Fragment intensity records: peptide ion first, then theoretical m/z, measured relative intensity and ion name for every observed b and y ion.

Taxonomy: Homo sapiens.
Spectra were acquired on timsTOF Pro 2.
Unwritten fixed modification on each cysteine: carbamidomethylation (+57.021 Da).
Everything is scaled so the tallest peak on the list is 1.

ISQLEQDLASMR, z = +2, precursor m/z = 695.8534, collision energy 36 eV
	306.159 : 0.68 <y2>
	329.182 : 0.43 <b3>
	442.266 : 0.43 <b4>
	464.229 : 0.67 <y4>
	577.313 : 1.00 <y5>
	692.340 : 0.64 <y6>
	814.394 : 0.07 <b7>
	820.398 : 0.63 <y7>
	927.478 : 0.39 <b8>
	949.441 : 0.19 <y8>
	1062.525 : 0.14 <y9>
	1190.583 : 0.31 <y10>

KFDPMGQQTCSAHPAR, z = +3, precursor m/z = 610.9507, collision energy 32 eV
	343.209 : 0.62 <y3>
	391.198 : 1.00 <b3>
	399.687 : 0.25 <y7 2+>
	450.211 : 0.48 <y8 2+>
	480.268 : 0.36 <y4>
	488.250 : 0.18 <b4>
	514.241 : 0.32 <y9 2+>
	517.242 : 0.12 <b9 2+>
	551.305 : 0.36 <y5>
	606.781 : 0.20 <y11 2+>
	619.291 : 0.08 <b5>
	638.337 : 0.36 <y6>
	672.301 : 0.12 <y12 2+>
	676.292 : 0.16 <b12 2+>
	676.312 : 0.20 <b6>
	720.827 : 0.25 <y13 2+>
	744.822 : 0.29 <b13 2+>
	778.341 : 0.04 <y14 2+>
	798.368 : 0.10 <y7>
	804.371 : 0.23 <b7>
	851.875 : 0.50 <y15 2+>
	899.415 : 0.39 <y8>
	932.429 : 0.17 <b8>
	1027.474 : 0.24 <y9>
	1033.477 : 0.07 <b9>
	1155.532 : 0.08 <y10>
	1212.554 : 0.18 <y11>
	1343.594 : 0.04 <y12>
	1351.577 : 0.18 <b12>

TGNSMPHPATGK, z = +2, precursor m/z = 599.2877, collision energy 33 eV
	273.119 : 0.49 <b3>
	360.151 : 0.46 <b4>
	473.272 : 0.12 <y5>
	491.192 : 1.00 <b5>
	610.331 : 0.66 <y6>
	707.383 : 0.80 <y7>
	838.424 : 0.26 <y8>
	893.393 : 0.44 <b9>
	925.456 : 0.38 <y9>
	994.441 : 0.28 <b10>
	1039.499 : 0.42 <y10>

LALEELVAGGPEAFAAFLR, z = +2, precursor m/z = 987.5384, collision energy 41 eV
	298.213 : 1.00 <b3>
	427.255 : 0.62 <b4>
	506.309 : 0.39 <y4>
	669.382 : 0.42 <b6>
	724.414 : 0.30 <y6>
	768.450 : 0.61 <b7>
	839.487 : 0.39 <b8>
	1021.547 : 0.19 <y9>
	1078.568 : 0.23 <y10>
	1135.589 : 0.53 <y11>
	1206.627 : 0.09 <y12>
	1418.779 : 0.09 <y14>

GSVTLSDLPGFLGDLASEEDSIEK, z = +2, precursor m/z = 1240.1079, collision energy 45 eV
	660.320 : 1.00 <b7>
	773.404 : 0.43 <b8>
	936.416 : 0.86 <y8>
	1187.631 : 0.43 <b12>
	1235.564 : 0.53 <y11>
	1292.585 : 0.77 <y12>
	1405.669 : 0.45 <y13>

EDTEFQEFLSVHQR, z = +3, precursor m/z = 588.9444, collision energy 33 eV
	303.178 : 0.05 <y2>
	440.236 : 0.41 <y3>
	539.305 : 0.32 <y4>
	626.337 : 1.00 <y5>
	739.421 : 0.25 <y6>
	886.489 : 0.23 <y7>
	1015.532 : 0.36 <y8>

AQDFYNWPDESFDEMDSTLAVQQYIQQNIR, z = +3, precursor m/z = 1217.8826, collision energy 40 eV
	315.130 : 0.68 <b3>
	402.246 : 0.42 <y3>
	530.305 : 0.94 <y4>
	595.817 : 0.81 <y9 2+>
	625.262 : 0.28 <b5>
	645.352 : 0.53 <y10 2+>
	658.363 : 0.53 <y5>
	680.870 : 0.81 <y11 2+>
	739.305 : 0.66 <b6>
	771.447 : 0.19 <y6>
	787.936 : 0.44 <y13 2+>
	831.452 : 0.19 <y14 2+>
	925.384 : 0.54 <b7>
	934.510 : 0.37 <y7>
	1062.569 : 0.46 <y8>
	1076.521 : 0.52 <y18 2+>
	1137.464 : 0.39 <b9>
	1150.055 : 1.00 <y19 2+>
	1190.628 : 0.43 <y9>
	1193.571 : 0.22 <y20 2+>
	1266.506 : 0.35 <b10>
	1289.696 : 0.21 <y10>
	1315.606 : 0.47 <y22 2+>
	1360.733 : 0.46 <y11>
	1364.132 : 0.57 <y23 2+>
	1457.172 : 0.42 <y24 2+>
	1473.817 : 0.41 <y12>
	1500.607 : 0.42 <b12>

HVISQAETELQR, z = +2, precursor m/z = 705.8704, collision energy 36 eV
	237.135 : 0.89 <b2>
	350.219 : 0.89 <b3>
	416.262 : 0.32 <y3>
	565.309 : 0.22 <b5>
	636.346 : 0.20 <b6>
	646.352 : 0.81 <y5>
	775.394 : 0.70 <y6>
	846.432 : 0.58 <y7>
	974.490 : 0.09 <y8>
	1061.522 : 1.00 <y9>
	1174.606 : 0.54 <y10>
	1273.675 : 0.32 <y11>

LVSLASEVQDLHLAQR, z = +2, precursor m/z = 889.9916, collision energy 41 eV
	300.192 : 0.84 <b3>
	413.276 : 0.51 <b4>
	484.313 : 0.43 <b5>
	487.299 : 1.00 <y4>
	571.345 : 0.86 <b6>
	624.358 : 0.36 <y5>
	737.442 : 0.60 <y6>
	799.456 : 0.76 <b8>
	852.469 : 0.40 <y7>
	1079.596 : 0.31 <y9>
	1295.670 : 0.19 <y11>
	1366.707 : 0.54 <y12>
	1566.823 : 0.51 <y14>

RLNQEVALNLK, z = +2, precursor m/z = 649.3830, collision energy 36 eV
	260.197 : 0.88 <y2>
	487.324 : 0.38 <y4>
	558.361 : 0.27 <y5>
	641.337 : 0.41 <b5>
	740.405 : 0.62 <b6>
	811.442 : 0.55 <b7>
	924.526 : 0.70 <b8>
	1028.573 : 0.55 <y9>
	1038.569 : 1.00 <b9>
	1151.653 : 0.19 <b10>

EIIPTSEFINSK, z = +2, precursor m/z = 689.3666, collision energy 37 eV
	243.134 : 0.55 <b2>
	356.218 : 0.44 <b3>
	461.272 : 0.32 <y4>
	608.340 : 0.33 <y5>
	737.383 : 0.37 <y6>
	824.415 : 0.36 <y7>
	925.463 : 0.47 <y8>
	1022.515 : 1.00 <y9>
	1135.599 : 0.16 <y10>

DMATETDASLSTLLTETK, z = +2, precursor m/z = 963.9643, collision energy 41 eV
	247.075 : 0.54 <b2>
	248.160 : 0.66 <y2>
	419.159 : 0.49 <b4>
	478.251 : 0.57 <y4>
	548.202 : 0.09 <b5>
	591.335 : 1.00 <y5>
	649.250 : 0.41 <b6>
	704.419 : 0.41 <y6>
	764.277 : 0.60 <b7>
	805.467 : 0.38 <y7>
	835.314 : 0.53 <b8>
	892.499 : 0.46 <y8>
	922.346 : 0.33 <b9>
	1005.583 : 0.88 <y9>
	1035.430 : 0.58 <b10>
	1092.615 : 0.56 <y10>
	1163.652 : 0.68 <y11>
	1278.679 : 0.42 <y12>
	1379.726 : 0.08 <y13>
	1449.678 : 0.49 <b14>
	1508.769 : 0.22 <y14>
	1609.817 : 0.34 <y15>

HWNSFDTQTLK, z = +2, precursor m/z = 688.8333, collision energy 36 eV
	260.197 : 0.38 <y2>
	324.146 : 1.00 <b2>
	590.351 : 0.98 <y5>
	672.289 : 0.23 <b5>
	787.316 : 0.73 <b6>
	852.446 : 0.34 <y7>
	939.478 : 0.20 <y8>
	1016.422 : 0.37 <b8>
	1053.521 : 0.53 <y9>
	1239.600 : 0.62 <y10>